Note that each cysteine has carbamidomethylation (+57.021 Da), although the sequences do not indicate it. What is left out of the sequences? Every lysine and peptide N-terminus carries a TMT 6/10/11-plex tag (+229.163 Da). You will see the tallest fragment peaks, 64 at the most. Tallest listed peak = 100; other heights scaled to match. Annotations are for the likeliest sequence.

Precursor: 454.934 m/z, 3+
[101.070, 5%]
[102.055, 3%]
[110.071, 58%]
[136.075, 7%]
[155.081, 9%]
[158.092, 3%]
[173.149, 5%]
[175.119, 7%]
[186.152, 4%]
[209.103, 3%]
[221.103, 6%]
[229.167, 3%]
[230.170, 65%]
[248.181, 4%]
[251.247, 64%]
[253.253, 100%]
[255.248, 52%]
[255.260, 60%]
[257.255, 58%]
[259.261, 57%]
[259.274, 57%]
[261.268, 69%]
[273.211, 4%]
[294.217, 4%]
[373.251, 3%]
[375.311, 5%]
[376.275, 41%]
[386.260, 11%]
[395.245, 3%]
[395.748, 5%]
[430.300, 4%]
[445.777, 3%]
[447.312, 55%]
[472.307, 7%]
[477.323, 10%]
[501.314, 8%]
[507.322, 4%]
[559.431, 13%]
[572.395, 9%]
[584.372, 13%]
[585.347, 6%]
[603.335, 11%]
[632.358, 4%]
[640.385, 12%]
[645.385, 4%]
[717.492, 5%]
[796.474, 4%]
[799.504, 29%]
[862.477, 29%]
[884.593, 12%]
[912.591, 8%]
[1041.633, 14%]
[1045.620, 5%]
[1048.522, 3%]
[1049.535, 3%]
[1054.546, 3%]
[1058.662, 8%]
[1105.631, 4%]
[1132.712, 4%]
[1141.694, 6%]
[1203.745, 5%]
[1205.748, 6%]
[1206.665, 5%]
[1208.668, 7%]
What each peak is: 175.119: y1, 501.314: y4, 294.217: b1^2, 862.477: b3, 158.092: y1-NH3, 559.431: a1, 230.170: cleaved tag
Proposed peptides: {"KCDVINR": 0.80}
Neutral mass: 1361.780 Da

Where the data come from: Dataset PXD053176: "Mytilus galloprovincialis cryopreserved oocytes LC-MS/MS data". Derived from Mytilus galloprovincialis. Sample conditions: material: oocytes; multiplexed conditions: seawater control, DMSO 1.5 M, ethylene glycol 1.5 M, each cryoprotectant with flash freezing or monitored slow freezing; fraction: 5. Digestion protease: trypsin. Data were collected on LTQ Orbitrap Elite.